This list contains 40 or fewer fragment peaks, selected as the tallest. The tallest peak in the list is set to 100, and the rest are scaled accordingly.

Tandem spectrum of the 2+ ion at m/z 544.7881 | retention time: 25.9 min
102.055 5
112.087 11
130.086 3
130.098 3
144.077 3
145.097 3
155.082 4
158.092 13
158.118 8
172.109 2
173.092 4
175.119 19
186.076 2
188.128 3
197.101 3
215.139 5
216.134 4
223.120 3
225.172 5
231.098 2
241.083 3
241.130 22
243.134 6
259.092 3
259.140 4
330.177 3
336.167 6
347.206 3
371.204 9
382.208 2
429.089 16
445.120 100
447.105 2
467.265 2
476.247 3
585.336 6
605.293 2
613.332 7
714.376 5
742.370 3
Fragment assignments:
175.119,y1
158.092,y1-NH3
112.087,imm R-NH3
371.204,b3
613.332,b5
585.336,a5
714.376,a6
102.055,imm E
259.140,y2-NH3
742.370,b6
347.206,y3
330.177,y3-NH3
476.247,y4
605.293,y5
467.265,b4-NH3
Top hit: (ac)-ATRLEEATR (99%)
Mods: acetylation on the N-terminus; Chemical formula: C44H77N15O17; Calculated mass: 1087.5622 Da; Intensity explained: 31%; Backbone bonds with an ion: 5 of 8; Observed mass: 1087.562 Da

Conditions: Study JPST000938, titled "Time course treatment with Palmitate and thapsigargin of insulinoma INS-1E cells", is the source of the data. organism=Rattus rattus. The sample: material: INS-1E insulinoma cells; strain: INS-1E. The sample was digested using trypsin. MS instrument: LTQ Orbitrap Velos | fragmentation: HCD.